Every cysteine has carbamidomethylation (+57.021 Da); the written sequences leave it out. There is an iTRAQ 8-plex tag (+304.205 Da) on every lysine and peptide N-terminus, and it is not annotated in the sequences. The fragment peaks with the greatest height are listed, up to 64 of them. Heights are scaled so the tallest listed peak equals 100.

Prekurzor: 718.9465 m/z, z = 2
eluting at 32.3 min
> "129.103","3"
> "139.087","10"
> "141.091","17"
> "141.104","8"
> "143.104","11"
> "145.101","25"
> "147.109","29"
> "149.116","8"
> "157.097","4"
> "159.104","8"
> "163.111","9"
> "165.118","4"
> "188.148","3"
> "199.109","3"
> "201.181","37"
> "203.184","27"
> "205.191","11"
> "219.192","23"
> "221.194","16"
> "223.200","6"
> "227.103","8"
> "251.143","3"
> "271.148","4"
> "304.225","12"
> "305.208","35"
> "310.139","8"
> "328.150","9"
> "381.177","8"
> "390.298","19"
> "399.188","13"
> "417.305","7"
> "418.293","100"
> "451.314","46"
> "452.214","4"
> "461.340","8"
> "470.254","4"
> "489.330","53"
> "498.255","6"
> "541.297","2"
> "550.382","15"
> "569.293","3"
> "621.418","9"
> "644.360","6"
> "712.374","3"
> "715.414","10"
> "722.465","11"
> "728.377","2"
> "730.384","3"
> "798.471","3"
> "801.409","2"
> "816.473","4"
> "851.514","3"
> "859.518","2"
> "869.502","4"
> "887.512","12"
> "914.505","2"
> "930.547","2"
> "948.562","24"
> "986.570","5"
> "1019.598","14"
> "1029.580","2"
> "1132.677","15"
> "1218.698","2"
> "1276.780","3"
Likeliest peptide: IAPETAVK, firm
Theoretical neutral mass: 1435.8860 Da; Mass error: -5.2 ppm; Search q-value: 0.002; Order taken from the database: none
Fragment assignments:
> "129.103","3" unassigned
> "139.087","10" unassigned
> "141.091","17" unassigned
> "141.104","8" unassigned
> "143.104","11" unassigned
> "145.101","25" unassigned
> "147.109","29" unassigned
> "149.116","8" unassigned
> "157.097","4" unassigned
> "159.104","8" unassigned
> "163.111","9" unassigned
> "165.118","4" unassigned
> "188.148","3" unassigned
> "199.109","3" unassigned
> "201.181","37" unassigned
> "203.184","27" unassigned
> "205.191","11" unassigned
> "219.192","23" unassigned
> "221.194","16" unassigned
> "223.200","6" unassigned
> "227.103","8" internal PE
> "251.143","3" unassigned
> "271.148","4" unassigned
> "304.225","12" unassigned
> "305.208","35" cleaved tag
> "310.139","8" internal PET-H2O
> "328.150","9" internal PET
> "381.177","8" unassigned
> "390.298","19" a1
> "399.188","13" unassigned
> "417.305","7" unassigned
> "418.293","100" b1
> "451.314","46" y1
> "452.214","4" unassigned
> "461.340","8" a2
> "470.254","4" unassigned
> "489.330","53" b2
> "498.255","6" internal PETAV
> "541.297","2" unassigned
> "550.382","15" y2
> "569.293","3" unassigned
> "621.418","9" y3
> "644.360","6" unassigned
> "712.374","3" unassigned
> "715.414","10" b4
> "722.465","11" y4
> "728.377","2" unassigned
> "730.384","3" unassigned
> "798.471","3" unassigned
> "801.409","2" unassigned
> "816.473","4" b5
> "851.514","3" y5
> "859.518","2" a6
> "869.502","4" b6-H2O
> "887.512","12" b6
> "914.505","2" unassigned
> "930.547","2" y6-H2O
> "948.562","24" y6
> "986.570","5" b7
> "1019.598","14" y7
> "1029.580","2" unassigned
> "1132.677","15" unassigned
> "1218.698","2" unassigned
> "1276.780","3" unassigned

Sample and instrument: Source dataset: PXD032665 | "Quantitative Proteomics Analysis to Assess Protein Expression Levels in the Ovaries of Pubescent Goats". The sample was prepared from Capra hircus. Sample details: strain: Anhui white goat; material: ovary; itraq mix: prepubertal and pubertal ovaries. Proteins were subjected to digestion with trypsin. Which instrument? Q Exactive HF.